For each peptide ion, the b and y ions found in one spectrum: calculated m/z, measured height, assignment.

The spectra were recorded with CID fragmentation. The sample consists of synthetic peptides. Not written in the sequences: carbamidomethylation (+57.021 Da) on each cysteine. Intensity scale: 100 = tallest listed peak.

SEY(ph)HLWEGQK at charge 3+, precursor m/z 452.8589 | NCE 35
138.089 10 y2++
147.113 5 y1
217.082 10 b2
231.121 1 y4++
275.171 2 y2
299.089 3 b4++
324.161 5 y5++
332.193 18 y3
355.631 5 b5++
380.703 16 y6++
460.112 2 b3
461.235 11 y4
513.192 4 b7++
541.703 2 b8++
570.747 100 y8++
597.170 14 b4
605.732 5 b9++
635.269 12 y9++
647.315 13 y5
710.255 4 b5
760.399 3 y6
896.334 2 b6

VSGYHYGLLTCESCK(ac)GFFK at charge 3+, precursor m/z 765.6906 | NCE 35
244.129 2 b3
272.629 1 b5++
294.181 16 y2
334.692 2 y5++
414.707 4 y6++
439.214 2 b8++
441.250 14 y3
458.223 15 y7++
495.756 4 b9++
498.271 33 y4
522.745 7 y8++
544.251 5 b5
546.280 12 b10++
602.760 28 y9++
626.295 10 b11++
653.284 29 y10++
668.377 25 y5
690.816 31 b12++
707.315 5 b6
709.826 27 y11++
734.332 40 b13++
794.879 1 y13++
814.348 11 b14++
828.407 40 y6
876.410 4 y14++
877.420 24 b8
899.400 36 b15++
915.439 71 y7
927.911 25 b16++
944.940 12 y15++
990.504 43 b9
1001.445 68 b17++
1026.471 27 y16++
1044.482 37 y8
1054.982 53 y17++
1074.979 100 b18++
1091.552 21 b10
1098.498 10 y18++
1204.513 19 y9
1251.583 5 b11
1305.560 4 y10
1380.625 5 b12
1467.657 1 b13

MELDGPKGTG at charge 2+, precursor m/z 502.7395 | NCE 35
177.087 2 y2
234.108 3 y3
261.090 71 b2
362.203 2 y4
372.698 5 y8++
374.174 24 b3
386.189 8 b7++
414.700 2 b8++
437.219 5 y9++
459.256 12 y5
465.223 28 b9++
489.201 28 b4
516.278 36 y6
546.223 6 b5
631.305 49 y7
744.389 100 y8
771.371 15 b7
828.392 4 b8
873.431 10 y9